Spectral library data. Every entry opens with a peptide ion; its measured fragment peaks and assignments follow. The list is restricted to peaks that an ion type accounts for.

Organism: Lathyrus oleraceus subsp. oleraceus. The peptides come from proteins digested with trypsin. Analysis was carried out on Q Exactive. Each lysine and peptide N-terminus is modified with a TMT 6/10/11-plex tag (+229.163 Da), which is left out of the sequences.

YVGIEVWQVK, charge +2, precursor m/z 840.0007
136.076|6 immonium Y, 230.170|100 whole tag, 300.155|4 internal-GIE, 358.264|6 y1-H2O, 365.238|18 a1,
376.275|27 y1, 393.233|34 b1, 399.223|4 internal-VGIE, 464.307|8 a2, 475.344|14 y2,
492.301|14 b2, 549.323|23 b3, 603.402|8 y3, 634.413|9 a4, 662.407|13 b4,
763.451|6 a5, 789.481|14 y4, 791.450|36 b5, 862.525|3 a6, 888.550|4 y5,
890.520|15 b6, 1017.591|3 y6, 1076.597|6 b7
Match confidence: almost certain

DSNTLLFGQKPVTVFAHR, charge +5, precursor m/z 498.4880
120.081|70 immonium F, 158.092|5 y1-NH3, 169.134|23 internal-PV-CO, 175.119|25 y1, 177.102|4 internal-FG-CO,
186.088|4 internal-GQ, 197.129|10 internal-PV, 205.097|5 internal-FG, 209.103|4 internal-AH, 230.170|100 whole tag,
233.165|18 internal-LF-CO, 261.160|6 internal-LF, 280.166|7 internal-PVT-H2O, 295.152|9 y2-NH3, 298.176|7 internal-PVT,
312.178|5 y2, 345.197|16 b1, 366.188|5 y3-NH3, 383.215|11 y3, 404.235|7 a2,
432.229|23 b2, 486.324|8 internal-QK, 518.278|15 a3, 530.284|28 y4, 543.345|31 internal-GQK,
546.272|53 b3, 619.325|31 a4, 629.309|33 b4-H2O, 629.353|14 y5, 647.320|66 b4,
690.415|11 internal-FGQK, 730.400|39 y6, 732.407|5 a5, 742.393|5 b5-H2O, 760.404|18 b5,
829.470|10 y7, 873.490|5 b6, 909.502|4 y8-NH3, 926.521|46 y8, 1283.777|16 y9,
1468.855|11 y11
Match confidence: almost certain

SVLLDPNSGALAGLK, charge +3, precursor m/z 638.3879
230.170|45 whole tag, 317.202|7 b1, 376.275|62 y1, 388.275|4 a2, 416.270|16 b2,
489.359|27 y2, 501.358|3 a3, 529.354|27 b3, 546.381|41 y3, 617.418|27 y4,
642.438|20 b4, 730.503|7 y5, 757.465|100 b5, 1037.578|5 b8-H2O, 1094.605|6 b9-H2O,
1112.616|3 b9, 1183.654|3 b10
Match confidence: almost certain